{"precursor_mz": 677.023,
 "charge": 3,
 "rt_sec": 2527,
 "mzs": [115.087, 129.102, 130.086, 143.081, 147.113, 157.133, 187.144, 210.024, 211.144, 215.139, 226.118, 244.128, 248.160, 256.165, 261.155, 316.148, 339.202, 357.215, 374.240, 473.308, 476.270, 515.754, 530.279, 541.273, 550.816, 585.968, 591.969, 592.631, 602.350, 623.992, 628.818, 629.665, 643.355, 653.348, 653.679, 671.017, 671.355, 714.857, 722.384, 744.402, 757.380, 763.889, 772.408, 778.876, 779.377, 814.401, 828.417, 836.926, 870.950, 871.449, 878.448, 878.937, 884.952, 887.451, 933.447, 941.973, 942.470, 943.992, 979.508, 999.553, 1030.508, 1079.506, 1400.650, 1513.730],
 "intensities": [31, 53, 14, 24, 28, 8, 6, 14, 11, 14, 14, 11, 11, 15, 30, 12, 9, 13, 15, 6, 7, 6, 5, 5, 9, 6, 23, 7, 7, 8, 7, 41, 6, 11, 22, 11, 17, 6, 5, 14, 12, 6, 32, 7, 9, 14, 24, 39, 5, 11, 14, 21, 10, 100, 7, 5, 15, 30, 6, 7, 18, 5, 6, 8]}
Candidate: AAITETQRKPSEDEVLNK (99%)
Mods: none | Elemental formula: C85H145N25O32 | Theoretical neutral mass: 2028.0487 Da | Intensity explained: 77% | Cleavages seen: 13 of 17 | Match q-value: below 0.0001 | Precursor neutral mass: 2028.047 Da
Peak identities: 887.451 = y(15)(2+) | 129.102 = y(1)-18 | 629.665 = y(16)(3+) | 836.926 = y(14)(2+) | 772.408 = y(13)(2+) | 115.087 = a(2) | 261.155 = y(2) | 943.992 = y(16)(2+) | 147.113 = y(1) | 828.417 = b(15)(2+) | 143.081 = b(2) | 591.969 = y(15)(3+) | 653.679 = y(17)(3+) iso1 | 878.937 = y(15)-17(2+) | 1030.508 = y(9) | 671.355 = p-17(3+) | 374.240 = y(3) | 256.165 = b(3) | 215.139 = internal IT | 878.448 = y(15)-18(2+) | 130.086 = y(1)-17 | 357.215 = b(4) | 653.348 = y(17)(3+) | 671.017 = p-18(3+) | 244.128 = y(2)-17 | 871.449 = b(8) | 884.952 = b(16)(2+) | 339.202 = b(4)-18 | 779.377 = b(14)(2+) iso1 | 933.447 = y(8) | 999.553 = b(9) | 778.876 = b(14)(2+) | 602.350 = y(5) | 763.889 = y(13)-17(2+) | 187.144 = internal IT-28 | 473.308 = y(4) | 979.508 = y(17)(2+) | 515.754 = y(9)(2+) | 941.973 = b(17)(2+)

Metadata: The biological source of the sample is Homo sapiens. Sample details: material: brain; extract: sarkosyl-insoluble fraction; clinical group: Parkinson's disease; method: label-free LC-MS/MS, Q Exactive Plus. The enzyme used for digestion was trypsin. Precursors were fragmented using HCD.